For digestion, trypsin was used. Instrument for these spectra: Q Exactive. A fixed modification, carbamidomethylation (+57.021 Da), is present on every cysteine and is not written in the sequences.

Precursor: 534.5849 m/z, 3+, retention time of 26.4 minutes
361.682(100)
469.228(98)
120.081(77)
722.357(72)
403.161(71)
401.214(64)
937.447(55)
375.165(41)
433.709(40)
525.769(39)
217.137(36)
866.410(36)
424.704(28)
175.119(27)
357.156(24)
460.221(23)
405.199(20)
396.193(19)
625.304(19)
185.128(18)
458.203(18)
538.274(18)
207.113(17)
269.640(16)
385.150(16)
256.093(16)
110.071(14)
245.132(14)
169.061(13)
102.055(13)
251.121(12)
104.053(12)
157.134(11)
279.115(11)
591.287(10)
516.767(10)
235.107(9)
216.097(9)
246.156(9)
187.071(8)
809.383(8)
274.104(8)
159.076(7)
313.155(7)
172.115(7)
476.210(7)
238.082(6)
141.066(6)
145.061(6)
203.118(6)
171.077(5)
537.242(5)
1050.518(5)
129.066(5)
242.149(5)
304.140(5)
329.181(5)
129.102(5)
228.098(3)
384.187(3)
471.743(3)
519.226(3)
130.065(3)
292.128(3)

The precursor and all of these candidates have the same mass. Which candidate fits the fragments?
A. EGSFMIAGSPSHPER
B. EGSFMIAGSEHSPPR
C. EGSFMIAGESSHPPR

EGSFMIAGSPSHPER, labeled A.

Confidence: 0.99
Labelled peaks:
175.119	y1
401.214	y3
538.274	y4
269.640	y4^2
625.304	y5
313.155	y5^2
722.357	y6
361.682	y6^2
809.383	y7
405.199	y7^2
866.410	y8
433.709	y8^2
937.447	y9
469.228	y9^2
525.769	y10^2
591.287	y11^2
187.071	b2
274.104	b3
384.187	y3-17
396.193	y7-18^2
424.704	y8-18^2
460.221	y9-18^2
516.767	y10-18^2
169.061	b2-18
256.093	b3-18
403.161	b4-18
102.055	a1
159.076	a2
129.066	int(AG)
145.061	int(GS)
157.134	int(IA-28)
185.128	int(IA)
207.113	int(SF-28)
216.097	int(AGS)
217.137	int(MI-28)
235.107	int(SF)
242.149	int(IAG)
245.132	int(MI)
251.121	int(FM-28)
279.115	int(FM)
292.128	int(GSF)
329.181	int(IAGS)
104.053	Imm-M
110.071	Imm-H
120.081	Imm-F